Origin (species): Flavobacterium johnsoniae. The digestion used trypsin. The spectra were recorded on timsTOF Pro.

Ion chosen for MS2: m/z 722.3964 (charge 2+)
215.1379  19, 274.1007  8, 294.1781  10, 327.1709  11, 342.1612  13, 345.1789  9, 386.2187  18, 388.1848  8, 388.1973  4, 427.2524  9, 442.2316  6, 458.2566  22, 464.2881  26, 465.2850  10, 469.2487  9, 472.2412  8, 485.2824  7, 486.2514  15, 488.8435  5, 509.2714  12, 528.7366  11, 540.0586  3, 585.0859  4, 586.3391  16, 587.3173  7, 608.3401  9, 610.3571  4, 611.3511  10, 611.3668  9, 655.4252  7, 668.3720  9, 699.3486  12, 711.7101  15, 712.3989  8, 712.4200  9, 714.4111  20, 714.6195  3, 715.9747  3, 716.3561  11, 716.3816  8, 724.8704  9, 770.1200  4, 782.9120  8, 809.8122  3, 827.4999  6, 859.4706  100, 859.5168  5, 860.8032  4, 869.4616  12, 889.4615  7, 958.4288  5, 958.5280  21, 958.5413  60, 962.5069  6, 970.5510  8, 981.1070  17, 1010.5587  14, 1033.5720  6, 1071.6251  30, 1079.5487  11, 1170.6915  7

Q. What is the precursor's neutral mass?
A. Take the m/z, subtract 1.00728, multiply what remains by 2, and you get 1442.778 Da.

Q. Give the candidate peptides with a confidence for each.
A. TGDVLVFTFIGFK (99%)

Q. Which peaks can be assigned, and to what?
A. 294.1781 y2, 464.2881 y4, 611.3511 y5, 712.3989 y6, 859.4706 y7, 958.5413 y8, 1071.6251 y9, 1170.6915 y10, 274.1007 b3, 486.2514 b5, 962.5069 b9-H2O, 458.2566 a5, 427.2524 int(DVLV), 509.2714 int(FTFI)

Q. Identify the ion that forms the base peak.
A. The ion y7 gives the peak at m/z 859.4706; it corresponds to the last 7 residues (FTFIGFK), charge 1+.

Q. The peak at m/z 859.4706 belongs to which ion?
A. At m/z 859.4706: y7, corresponding to the last 7 residues (FTFIGFK), charge 1+.